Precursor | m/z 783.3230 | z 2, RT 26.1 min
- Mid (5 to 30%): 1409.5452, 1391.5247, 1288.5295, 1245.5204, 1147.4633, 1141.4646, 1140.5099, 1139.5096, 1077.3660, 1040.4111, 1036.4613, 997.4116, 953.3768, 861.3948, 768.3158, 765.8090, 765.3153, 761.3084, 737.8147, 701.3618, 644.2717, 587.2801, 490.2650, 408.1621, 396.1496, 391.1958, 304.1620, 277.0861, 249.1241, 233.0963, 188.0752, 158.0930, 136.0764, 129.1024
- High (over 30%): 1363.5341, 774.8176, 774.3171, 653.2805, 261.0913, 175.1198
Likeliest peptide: none found

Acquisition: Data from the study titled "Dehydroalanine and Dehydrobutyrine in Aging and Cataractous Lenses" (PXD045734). Organism(s): Homo sapiens. The sample: material: lens fiber cells; extract: urea-insoluble fraction. The peptides result from digestion with trypsin. MS/MS on Q Exactive, fragmentation by HCD.